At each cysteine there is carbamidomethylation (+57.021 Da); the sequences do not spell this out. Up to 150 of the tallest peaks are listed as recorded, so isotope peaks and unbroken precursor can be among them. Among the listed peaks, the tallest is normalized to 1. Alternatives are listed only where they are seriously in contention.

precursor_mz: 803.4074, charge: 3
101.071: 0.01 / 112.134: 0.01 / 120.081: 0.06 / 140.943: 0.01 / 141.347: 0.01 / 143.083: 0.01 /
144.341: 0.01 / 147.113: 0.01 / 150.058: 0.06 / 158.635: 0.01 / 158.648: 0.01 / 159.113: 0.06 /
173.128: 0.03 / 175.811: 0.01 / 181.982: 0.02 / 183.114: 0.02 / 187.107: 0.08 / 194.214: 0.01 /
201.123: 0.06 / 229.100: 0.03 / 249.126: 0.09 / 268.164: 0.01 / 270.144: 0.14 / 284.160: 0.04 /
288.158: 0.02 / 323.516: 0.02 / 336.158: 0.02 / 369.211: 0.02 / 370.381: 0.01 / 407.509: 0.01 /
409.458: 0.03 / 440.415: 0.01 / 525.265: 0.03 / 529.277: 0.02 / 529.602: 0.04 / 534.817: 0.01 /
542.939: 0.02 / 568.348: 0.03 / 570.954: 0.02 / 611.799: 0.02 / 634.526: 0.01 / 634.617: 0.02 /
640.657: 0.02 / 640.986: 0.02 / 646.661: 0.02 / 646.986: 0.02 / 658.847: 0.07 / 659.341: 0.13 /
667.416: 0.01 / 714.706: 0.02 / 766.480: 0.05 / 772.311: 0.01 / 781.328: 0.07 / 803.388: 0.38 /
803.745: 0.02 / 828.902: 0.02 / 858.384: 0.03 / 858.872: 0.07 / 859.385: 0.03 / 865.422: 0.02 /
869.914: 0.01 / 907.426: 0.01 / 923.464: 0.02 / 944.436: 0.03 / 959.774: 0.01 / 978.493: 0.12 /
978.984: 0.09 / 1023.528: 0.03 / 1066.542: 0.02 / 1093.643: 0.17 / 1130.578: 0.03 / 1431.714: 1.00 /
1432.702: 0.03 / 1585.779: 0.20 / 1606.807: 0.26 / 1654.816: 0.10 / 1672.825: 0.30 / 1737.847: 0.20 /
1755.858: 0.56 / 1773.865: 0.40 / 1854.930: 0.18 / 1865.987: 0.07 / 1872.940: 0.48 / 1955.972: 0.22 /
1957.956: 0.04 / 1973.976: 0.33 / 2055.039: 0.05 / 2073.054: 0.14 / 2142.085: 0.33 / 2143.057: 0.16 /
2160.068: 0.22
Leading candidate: RYCVRPNSGIIDPGSTVTVSVM
Conf.: high
Alternative assignments: nothing close
Modifications: only the fixed ones | Formula: C102H170N30O33S2 | Calculated monoisotopic mass: 2407.1988 Da | Precursor error: +0.7 ppm | Bonds covered: 10 of 21 | From protein: Vesicle-associated membrane protein-associated protein A (VAPA, Q9P0L0) | Position in protein: 58-79 | Taxon: Homo sapiens | Observed mass: 2407.200 Da | Order not shown by the fragments: R1-I11, P13-G14
What each peak is: 150.058 is y1, 159.113 is internal-VS-CO, 173.128 is internal-TV-CO, 183.114 is internal-TV-H2O, 187.107 is internal-VS, 201.123 is internal-TV, 249.126 is y2, 336.158 is y3, 658.847 is b11 2+, 978.493 is b18-H2O 2+, 1431.714 is b12, 1585.779 is b14, 1654.816 is b15-H2O, 1672.825 is b15, 1755.858 is b16-H2O, 1773.865 is b16, 1854.930 is b17-H2O, 1872.940 is b17, 1955.972 is b18-H2O, 1973.976 is b18, 2055.039 is b19-H2O, 2073.054 is b19, 2142.085 is b20-H2O, 2143.057 is b20-NH3, 2160.068 is b20

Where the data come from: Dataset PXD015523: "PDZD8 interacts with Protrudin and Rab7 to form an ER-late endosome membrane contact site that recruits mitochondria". Source organism: Homo sapiens. Sample conditions: strain: HCT116; material: cells; treatment: DSP crosslinking; extract: immunoprecipitation, on-bead tryptic digest. Digestion: trypsin. Source instrument: Q Exactive Plus. Peaks come from MaxQuant's processed lists, in which most multiply charged fragments are given as 1+.